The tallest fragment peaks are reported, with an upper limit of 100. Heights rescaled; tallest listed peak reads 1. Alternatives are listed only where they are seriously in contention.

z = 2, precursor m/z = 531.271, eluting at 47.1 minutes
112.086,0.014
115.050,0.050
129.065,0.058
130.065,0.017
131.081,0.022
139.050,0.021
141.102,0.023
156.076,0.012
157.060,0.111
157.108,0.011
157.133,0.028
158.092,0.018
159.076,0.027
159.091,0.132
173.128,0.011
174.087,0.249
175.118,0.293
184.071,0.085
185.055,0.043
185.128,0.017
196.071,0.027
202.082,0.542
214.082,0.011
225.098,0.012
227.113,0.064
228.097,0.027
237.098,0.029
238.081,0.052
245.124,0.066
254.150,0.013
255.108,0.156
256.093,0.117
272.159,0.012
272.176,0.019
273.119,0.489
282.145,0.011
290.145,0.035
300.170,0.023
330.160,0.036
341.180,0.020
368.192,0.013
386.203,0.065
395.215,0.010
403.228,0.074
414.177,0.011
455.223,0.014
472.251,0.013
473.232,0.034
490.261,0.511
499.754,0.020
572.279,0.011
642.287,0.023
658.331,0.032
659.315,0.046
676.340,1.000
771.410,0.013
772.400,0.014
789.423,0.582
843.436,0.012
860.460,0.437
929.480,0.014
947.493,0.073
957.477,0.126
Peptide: NSALWSLDR
Certainty: firm, 99%
Modified residues: none | Molecular formula: C46H72N14O15 | Monoisotopic mass: 1060.5302 Da | Matched intensity: 88% | Measured neutral mass: 1060.527 Da
Peak assignments: y5 676.340, y6 789.423, b2 202.082, y4 490.261, b3 273.119, y7 860.460, y1 175.118, a2 174.087, b3-H2O 255.108, W immonium 159.091, b3-NH3 256.093, b2-H2O 184.071, y3 403.228, y8 947.493, a3 245.124, b4 386.203, b6 659.315, b2-NH3 185.055, y5-NH3^2 330.160, y2 290.145, y4-NH3 473.232, y5-H2O 658.331, internal AL-CO 157.133, internal SA 159.076, internal LW 300.170, b6-NH3 642.287, internal SA-CO 131.081, internal LW-CO 272.176, y1-NH3 158.092, internal AL 185.128, R-NH3 immonium 112.086, b7 772.400, y8-H2O 929.480, internal SAL-H2O 254.150, b4-H2O 368.192, y4-H2O 472.251, y6-H2O 771.410, internal SAL 272.159, y7-NH3 843.436, y1-H2O 157.108, b5 572.279, y6^2 395.215

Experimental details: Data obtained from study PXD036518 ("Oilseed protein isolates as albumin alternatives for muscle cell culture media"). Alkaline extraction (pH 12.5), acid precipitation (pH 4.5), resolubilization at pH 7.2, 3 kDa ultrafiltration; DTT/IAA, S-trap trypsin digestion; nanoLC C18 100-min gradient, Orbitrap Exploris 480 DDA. Proteins were cut into peptides with trypsin. Fragmentation by HCD; spectra measured on Orbitrap Exploris 480.